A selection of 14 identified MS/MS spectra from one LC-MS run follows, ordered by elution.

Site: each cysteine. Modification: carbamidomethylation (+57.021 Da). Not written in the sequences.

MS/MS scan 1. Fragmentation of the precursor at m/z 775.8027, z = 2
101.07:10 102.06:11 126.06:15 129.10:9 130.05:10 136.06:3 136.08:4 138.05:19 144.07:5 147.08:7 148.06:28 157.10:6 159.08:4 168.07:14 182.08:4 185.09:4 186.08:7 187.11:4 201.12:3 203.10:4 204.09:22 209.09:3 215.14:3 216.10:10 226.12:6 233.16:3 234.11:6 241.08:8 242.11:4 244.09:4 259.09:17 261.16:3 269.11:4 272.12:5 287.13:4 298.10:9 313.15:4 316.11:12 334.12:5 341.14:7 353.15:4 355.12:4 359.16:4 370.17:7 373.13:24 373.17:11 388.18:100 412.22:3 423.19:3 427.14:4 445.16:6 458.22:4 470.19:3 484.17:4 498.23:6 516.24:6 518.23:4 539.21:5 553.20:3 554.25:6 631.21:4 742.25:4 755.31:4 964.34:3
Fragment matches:
mz,ion
102.06,immonium E
129.10,a2
130.05,y1-H2O
148.06,y1
157.10,b2
244.09,internal-GEG
259.09,y2-H2O
272.12,b3
316.11,y3-H2O
334.12,y3
341.14,b4-H2O
359.16,b4
373.13,internal-EGEG
373.17,internal-SVEG
445.16,y4-H2O
458.22,b5
964.34,y9
Putative IDs:
1. GVDSVEGEGEEEGEE, probability 99%
Elemental formula: C60H91N15O33 | Mass error: +0.3 ppm | Backbone bonds with an ion: 7 of 14 | Observed mass: 1549.591 Da

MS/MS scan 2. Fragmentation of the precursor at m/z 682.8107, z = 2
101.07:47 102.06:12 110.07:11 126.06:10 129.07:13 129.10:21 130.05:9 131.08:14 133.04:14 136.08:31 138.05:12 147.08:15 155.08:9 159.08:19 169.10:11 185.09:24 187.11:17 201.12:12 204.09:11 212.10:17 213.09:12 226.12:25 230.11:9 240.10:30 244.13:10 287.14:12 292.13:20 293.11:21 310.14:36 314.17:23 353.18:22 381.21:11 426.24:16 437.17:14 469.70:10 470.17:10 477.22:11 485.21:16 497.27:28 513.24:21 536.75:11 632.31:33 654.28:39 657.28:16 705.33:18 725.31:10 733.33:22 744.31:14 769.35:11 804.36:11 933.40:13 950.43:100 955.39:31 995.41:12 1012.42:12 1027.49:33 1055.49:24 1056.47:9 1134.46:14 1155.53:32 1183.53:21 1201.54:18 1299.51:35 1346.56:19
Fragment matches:
mz,ion
101.07,immonium Q
110.07,immonium H
212.10,a2
240.10,b2
353.18,b3
469.70,y9-NH3++
657.28,y6
744.31,y7
955.39,y9
995.41,y10-NH3
1012.42,y10
Putative IDs:
1. (pyro)-QQLGPNSGEVESH, probability 90%
Elemental formula: C56H85N17O23 | Mass error: +4.7 ppm | Backbone bonds with an ion: 5 of 12 | Observed mass: 1363.607 Da

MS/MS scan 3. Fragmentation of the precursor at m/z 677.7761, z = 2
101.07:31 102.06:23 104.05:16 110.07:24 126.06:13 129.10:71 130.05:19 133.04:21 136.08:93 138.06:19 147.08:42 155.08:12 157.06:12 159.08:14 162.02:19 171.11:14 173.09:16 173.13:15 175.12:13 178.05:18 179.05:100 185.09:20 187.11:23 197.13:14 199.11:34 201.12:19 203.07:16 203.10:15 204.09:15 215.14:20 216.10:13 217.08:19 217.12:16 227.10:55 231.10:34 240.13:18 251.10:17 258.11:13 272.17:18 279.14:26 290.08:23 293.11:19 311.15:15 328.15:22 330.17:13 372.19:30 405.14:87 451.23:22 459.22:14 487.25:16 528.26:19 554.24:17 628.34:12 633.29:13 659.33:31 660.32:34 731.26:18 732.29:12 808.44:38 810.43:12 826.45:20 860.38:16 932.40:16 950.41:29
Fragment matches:
mz,ion
102.06,immonium E
133.04,immonium C(cam)
136.08,immonium Y
179.05,y1
203.07,b2
290.08,y2-H2O
328.15,internal-PET
405.14,y3
554.24,internal-PETPE
732.29,y6
860.38,y7
932.40,b8-H2O
950.41,b8
Putative IDs:
1. SDYEKPETPEC, probability 99%
Elemental formula: C56H83N13O24S | Mass error: -1.3 ppm | Backbone bonds with an ion: 5 of 10 | Observed mass: 1353.538 Da

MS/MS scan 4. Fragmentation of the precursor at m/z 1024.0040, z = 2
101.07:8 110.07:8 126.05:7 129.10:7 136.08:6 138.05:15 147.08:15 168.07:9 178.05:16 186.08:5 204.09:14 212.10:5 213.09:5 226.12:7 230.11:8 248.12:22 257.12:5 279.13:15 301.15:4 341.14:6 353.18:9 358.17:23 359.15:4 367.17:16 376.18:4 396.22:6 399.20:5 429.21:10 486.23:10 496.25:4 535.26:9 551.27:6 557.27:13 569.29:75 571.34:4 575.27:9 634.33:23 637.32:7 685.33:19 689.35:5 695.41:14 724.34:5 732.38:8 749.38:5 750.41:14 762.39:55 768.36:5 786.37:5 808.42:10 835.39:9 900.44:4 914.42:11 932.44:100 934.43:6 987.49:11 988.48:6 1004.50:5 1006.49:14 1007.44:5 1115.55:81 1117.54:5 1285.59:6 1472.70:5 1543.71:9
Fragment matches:
mz,ion
101.07,immonium Q
110.07,immonium H
136.08,immonium Y
147.08,y1
212.10,b3-H2O
226.12,internal-QP
230.11,b3
248.12,y2
257.12,internal-QQ
301.15,internal-AQT
358.17,y3-H2O
359.15,y3-NH3
367.17,b4
376.18,y3
396.22,internal-PAVQ
429.21,y4-H2O
486.23,y5-H2O
535.26,b6
557.27,y6-H2O
575.27,y6
634.33,b7
762.39,b8
835.39,y8
900.44,b18++
932.44,y9
987.49,b10
1115.55,b11
Putative IDs:
1. SAAHPAVQPQQPPYAGAQTQ, probability 99%
Elemental formula: C89H135N27O29 | Mass error: +0.8 ppm | Backbone bonds with an ion: 12 of 19 | Observed mass: 2045.993 Da

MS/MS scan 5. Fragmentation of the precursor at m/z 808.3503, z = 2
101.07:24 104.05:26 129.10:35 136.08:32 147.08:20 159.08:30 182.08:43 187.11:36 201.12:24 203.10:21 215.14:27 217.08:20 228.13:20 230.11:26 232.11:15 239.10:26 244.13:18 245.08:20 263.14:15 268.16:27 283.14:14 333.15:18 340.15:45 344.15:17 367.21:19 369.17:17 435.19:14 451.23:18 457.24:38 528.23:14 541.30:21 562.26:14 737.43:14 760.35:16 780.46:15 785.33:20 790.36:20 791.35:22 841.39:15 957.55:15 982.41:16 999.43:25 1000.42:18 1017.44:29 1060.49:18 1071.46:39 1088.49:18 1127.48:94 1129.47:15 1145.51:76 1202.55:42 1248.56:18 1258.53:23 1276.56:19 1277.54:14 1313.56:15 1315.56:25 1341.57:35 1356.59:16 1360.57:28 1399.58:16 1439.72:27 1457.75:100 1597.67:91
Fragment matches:
mz,ion
101.07,a1
104.05,immonium M
136.08,immonium Y
182.08,y1
232.11,a2
239.10,y2
340.15,y3
344.15,internal-GASQ
785.33,b8-NH3
999.43,b10-H2O
1000.42,b10-NH3
1017.44,b10
1060.49,a11
1071.46,b11-NH3
1088.49,b11
1127.48,b12-H2O
1145.51,b12
1248.56,a13
1258.53,b13-H2O
1276.56,b13
1356.59,y14
1360.57,b14-NH3
Putative IDs:
1. QMGSNRGASQAGMTGY, probability 90%
Elemental formula: C63H102N22O24S2 | Mass error: -1.1 ppm | Backbone bonds with an ion: 7 of 15 | Observed mass: 1614.686 Da

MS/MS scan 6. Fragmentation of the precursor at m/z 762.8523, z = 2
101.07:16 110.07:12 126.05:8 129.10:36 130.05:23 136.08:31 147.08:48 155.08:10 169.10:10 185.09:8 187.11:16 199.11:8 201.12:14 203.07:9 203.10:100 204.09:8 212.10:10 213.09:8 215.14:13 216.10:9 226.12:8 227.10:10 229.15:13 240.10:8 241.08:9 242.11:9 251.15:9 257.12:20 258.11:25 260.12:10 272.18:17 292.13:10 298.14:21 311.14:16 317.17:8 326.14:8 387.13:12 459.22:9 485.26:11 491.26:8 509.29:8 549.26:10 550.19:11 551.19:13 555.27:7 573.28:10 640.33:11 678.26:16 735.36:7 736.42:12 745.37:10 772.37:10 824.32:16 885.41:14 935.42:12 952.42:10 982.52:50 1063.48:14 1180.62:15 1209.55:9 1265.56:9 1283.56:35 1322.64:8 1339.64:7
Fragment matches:
mz,ion
101.07,immonium Q
130.05,y1-NH3
136.08,immonium Y
147.08,y1
203.07,b2
257.12,y2-H2O
258.11,y2-NH3
298.14,b3-H2O
387.13,internal-PCE
550.19,internal-PCEY
555.27,b6-H2O
573.28,b6
824.32,y6
952.42,y7
1209.55,y10
1322.64,y11
Putative IDs:
1. DSISGLKPCEYQQ, probability 90%
Elemental formula: C64H101N17O24S | Mass error: -1.7 ppm | Backbone bonds with an ion: 5 of 12 | Observed mass: 1523.690 Da

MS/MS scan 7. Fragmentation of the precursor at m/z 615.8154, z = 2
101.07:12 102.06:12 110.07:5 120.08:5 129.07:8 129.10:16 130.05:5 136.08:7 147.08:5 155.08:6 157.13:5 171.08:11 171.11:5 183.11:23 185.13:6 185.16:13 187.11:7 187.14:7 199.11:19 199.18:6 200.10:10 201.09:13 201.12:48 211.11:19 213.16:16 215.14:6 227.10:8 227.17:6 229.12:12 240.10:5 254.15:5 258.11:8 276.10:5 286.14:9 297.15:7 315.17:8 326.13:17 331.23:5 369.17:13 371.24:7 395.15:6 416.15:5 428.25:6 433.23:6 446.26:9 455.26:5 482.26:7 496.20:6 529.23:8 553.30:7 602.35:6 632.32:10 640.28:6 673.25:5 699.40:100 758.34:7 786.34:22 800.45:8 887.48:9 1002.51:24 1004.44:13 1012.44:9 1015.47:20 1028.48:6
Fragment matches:
mz,ion
102.06,a1
129.10,y1-H2O
201.12,a2
211.11,b2-H2O
229.12,b2
254.15,internal-PGV
286.14,internal-STP
326.13,b3-H2O
331.23,y3
369.17,internal-PGVD
428.25,y4-H2O
446.26,y4
482.26,internal-PGVDL
553.30,internal-PGVDLA
602.35,y6
699.40,y7
800.45,y8
887.48,y9
1002.51,y10
Putative IDs:
1. EVDSTPGVDLAK, probability 99%
Elemental formula: C52H87N13O21 | Mass error: +1.9 ppm | Backbone bonds with an ion: 7 of 11 | Observed mass: 1229.616 Da

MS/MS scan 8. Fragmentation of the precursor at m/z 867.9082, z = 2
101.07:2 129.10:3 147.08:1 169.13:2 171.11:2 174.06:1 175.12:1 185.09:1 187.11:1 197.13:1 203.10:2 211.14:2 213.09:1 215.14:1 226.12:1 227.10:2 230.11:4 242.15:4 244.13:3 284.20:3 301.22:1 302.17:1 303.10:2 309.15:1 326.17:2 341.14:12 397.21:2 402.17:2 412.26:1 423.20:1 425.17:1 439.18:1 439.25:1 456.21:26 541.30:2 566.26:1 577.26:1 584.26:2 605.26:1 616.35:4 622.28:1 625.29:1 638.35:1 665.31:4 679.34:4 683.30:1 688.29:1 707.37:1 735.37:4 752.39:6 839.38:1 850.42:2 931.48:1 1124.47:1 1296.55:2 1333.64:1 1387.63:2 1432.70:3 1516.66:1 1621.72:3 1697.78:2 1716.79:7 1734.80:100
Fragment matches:
mz,ion
211.14,b2
439.25,b4
679.34,y6
1124.47,y10
1296.55,y12
1387.63,b13
1621.72,y15
1734.80,parent
Putative IDs:
1. IPVEATGNNCPPHIES, probability 90%
Elemental formula: C73H115N21O26S | Mass error: -1.4 ppm | Backbone bonds with an ion: 6 of 15 | Observed mass: 1733.802 Da

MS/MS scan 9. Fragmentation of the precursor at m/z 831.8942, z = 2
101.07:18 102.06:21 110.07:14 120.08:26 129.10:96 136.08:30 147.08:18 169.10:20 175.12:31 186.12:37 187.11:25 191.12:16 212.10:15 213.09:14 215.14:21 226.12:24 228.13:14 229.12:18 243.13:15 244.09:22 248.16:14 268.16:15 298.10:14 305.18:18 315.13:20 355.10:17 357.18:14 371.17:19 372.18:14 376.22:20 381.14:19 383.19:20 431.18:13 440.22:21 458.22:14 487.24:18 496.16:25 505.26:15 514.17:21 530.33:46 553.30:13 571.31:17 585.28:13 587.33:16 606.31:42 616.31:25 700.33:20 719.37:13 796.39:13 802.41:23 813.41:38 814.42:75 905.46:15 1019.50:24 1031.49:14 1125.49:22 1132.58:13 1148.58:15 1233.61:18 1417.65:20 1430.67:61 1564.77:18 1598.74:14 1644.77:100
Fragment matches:
mz,ion
101.07,a1
102.06,y1-H2O
248.16,y2
298.10,b3-NH3
305.18,y3
315.13,b3
376.22,y4
505.26,y5
514.17,b5-NH3
606.31,y6
905.46,y9
1019.50,y10
1132.58,y11
Putative IDs:
1. QGETDLNDAITEAGKT, probability 99%
Elemental formula: C67H111N19O30 | Mass error: -0.3 ppm | Backbone bonds with an ion: 9 of 15 | Observed mass: 1661.774 Da

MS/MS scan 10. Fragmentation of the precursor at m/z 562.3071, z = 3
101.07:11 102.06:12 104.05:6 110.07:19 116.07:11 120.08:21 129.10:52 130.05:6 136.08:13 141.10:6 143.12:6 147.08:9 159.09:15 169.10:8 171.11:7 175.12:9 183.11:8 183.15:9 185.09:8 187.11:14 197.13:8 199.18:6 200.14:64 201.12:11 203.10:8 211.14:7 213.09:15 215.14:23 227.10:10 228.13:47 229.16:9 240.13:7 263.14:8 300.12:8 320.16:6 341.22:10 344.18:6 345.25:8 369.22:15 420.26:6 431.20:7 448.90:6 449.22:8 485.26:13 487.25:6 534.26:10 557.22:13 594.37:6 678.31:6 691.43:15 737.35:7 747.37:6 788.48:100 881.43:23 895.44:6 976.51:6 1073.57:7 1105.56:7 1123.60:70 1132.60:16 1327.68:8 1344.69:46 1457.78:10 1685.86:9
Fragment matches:
mz,ion
102.06,immonium E
175.12,y1
200.14,a2
228.13,b2
300.12,internal-PDS
341.22,b3
369.22,y3
420.26,b4-H2O
448.90,y13+++
557.22,internal-PDSGAE
594.37,y5
691.43,y6
788.48,y7
1132.60,y11
1344.69,y13
1457.78,y14
Putative IDs:
1. NIIPDSGAEPPPKPPR, probability 99%
Elemental formula: C75H121N21O23 | Mass error: +3.0 ppm | Backbone bonds with an ion: 8 of 15 | Observed mass: 1683.899 Da

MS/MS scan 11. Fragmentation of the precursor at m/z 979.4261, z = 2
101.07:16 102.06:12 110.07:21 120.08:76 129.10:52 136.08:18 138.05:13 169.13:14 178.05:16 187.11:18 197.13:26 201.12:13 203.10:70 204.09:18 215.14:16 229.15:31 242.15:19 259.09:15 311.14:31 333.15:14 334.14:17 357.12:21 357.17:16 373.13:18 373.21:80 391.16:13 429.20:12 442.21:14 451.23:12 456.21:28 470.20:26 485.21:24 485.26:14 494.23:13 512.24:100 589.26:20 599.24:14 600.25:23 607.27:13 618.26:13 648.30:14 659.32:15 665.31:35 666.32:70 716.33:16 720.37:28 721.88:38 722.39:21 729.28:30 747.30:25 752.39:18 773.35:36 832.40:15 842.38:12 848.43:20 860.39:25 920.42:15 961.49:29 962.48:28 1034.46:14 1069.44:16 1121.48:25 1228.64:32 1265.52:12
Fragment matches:
mz,ion
101.07,immonium Q
110.07,immonium H
120.08,immonium F
333.15,internal-FGQ
334.14,b3
357.17,internal-PTAS
391.16,b4
494.23,y5-H2O
512.24,y5
659.32,y6
716.33,y7
773.35,y8
920.42,y9
1034.46,y10
1121.48,y11
Putative IDs:
1. DAFGQSSGSSNFGGFPTASH, probability 90%
Elemental formula: C84H116N24O31 | Mass error: +7.1 ppm | Backbone bonds with an ion: 9 of 19 | Observed mass: 1956.838 Da

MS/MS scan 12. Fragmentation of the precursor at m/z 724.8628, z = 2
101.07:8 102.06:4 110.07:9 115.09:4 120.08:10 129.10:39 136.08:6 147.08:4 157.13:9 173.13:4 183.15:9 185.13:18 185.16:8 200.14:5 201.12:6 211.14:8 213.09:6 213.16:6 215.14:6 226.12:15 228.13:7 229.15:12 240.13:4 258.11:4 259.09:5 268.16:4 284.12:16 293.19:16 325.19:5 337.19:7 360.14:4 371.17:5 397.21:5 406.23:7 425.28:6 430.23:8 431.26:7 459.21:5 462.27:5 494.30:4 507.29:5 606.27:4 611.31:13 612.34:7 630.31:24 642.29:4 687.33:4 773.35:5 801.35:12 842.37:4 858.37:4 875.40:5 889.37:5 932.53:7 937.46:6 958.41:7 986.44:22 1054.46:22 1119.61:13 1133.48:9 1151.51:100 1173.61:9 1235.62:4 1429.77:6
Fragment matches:
mz,ion
101.07,immonium Q
102.06,immonium E
110.07,immonium H
120.08,immonium F
157.13,a2
185.13,b2
258.11,internal-AEG
284.12,internal-PDA
842.37,y8
1054.46,y10
1151.51,y11
Putative IDs:
1. ALLPPDAEGPHGQF, probability 90%
Elemental formula: C66H97N17O20 | Mass error: +1.0 ppm | Backbone bonds with an ion: 4 of 13 | Observed mass: 1447.711 Da

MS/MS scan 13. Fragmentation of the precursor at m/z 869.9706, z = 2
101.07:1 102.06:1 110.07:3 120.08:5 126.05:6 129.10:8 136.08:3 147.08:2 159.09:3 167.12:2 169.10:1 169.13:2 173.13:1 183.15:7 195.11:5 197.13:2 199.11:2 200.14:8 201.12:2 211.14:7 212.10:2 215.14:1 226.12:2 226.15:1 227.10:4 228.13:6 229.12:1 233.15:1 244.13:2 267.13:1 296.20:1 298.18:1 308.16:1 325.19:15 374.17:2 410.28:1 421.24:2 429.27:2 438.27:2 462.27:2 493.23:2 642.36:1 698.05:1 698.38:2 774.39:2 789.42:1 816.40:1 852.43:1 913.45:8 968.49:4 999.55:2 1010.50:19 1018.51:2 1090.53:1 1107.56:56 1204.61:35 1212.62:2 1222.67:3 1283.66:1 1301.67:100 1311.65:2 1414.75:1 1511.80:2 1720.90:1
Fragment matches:
mz,ion
167.12,internal-PP-CO
183.15,internal-LP-CO
195.11,internal-PP
200.14,a2
201.12,internal-DL-CO
211.14,internal-LP
228.13,b2
229.12,internal-DL
308.16,b3-NH3
325.19,b3
410.28,a4
438.27,b4
816.40,y8
913.45,y9
1010.50,y10
1090.53,y11-NH3
1107.56,y11
1204.61,y12
1283.66,y13-H2O
1301.67,y13
1414.75,y14
1511.80,y15
Putative IDs:
1. NLPLPPPPPPRGGDLMA, probability 99%
Elemental formula: C79H127N21O21S | Mass error: +1.7 ppm | Backbone bonds with an ion: 8 of 16 | Observed mass: 1737.927 Da

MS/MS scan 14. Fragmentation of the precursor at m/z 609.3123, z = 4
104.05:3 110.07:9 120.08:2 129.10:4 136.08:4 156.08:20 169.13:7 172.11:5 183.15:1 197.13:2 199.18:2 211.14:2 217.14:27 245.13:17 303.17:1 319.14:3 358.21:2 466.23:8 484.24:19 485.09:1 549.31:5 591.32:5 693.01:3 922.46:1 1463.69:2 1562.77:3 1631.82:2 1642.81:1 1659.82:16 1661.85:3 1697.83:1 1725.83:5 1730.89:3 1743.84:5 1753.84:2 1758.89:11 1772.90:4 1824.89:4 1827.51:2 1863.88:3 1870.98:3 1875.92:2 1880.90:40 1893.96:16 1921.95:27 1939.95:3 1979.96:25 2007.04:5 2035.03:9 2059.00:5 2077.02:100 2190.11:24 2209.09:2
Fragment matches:
mz,ion
104.05,immonium M
110.07,immonium H
120.08,immonium F
136.08,immonium Y
156.08,y1
169.13,internal-PV-CO
183.15,internal-LP-CO
197.13,internal-PV
211.14,internal-LP
217.14,a2
245.13,b2
319.14,y2
358.21,b3
693.01,y19+++
1863.88,y17-NH3
1880.90,y17
1979.96,y18
2059.00,y19-H2O
2077.02,y19
2190.11,y20
Putative IDs:
1. MILPVGASSFREAMRIGAEVYH, probability 90%
Elemental formula: C108H172N30O30S2 | Mass error: -3.9 ppm | Backbone bonds with an ion: 6 of 21 | Observed mass: 2433.220 Da

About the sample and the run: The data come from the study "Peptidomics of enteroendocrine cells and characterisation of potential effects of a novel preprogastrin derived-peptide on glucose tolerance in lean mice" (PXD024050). The specimen is from Mus musculus. There was no protease digestion in this experiment. Which instrument? Q Exactive.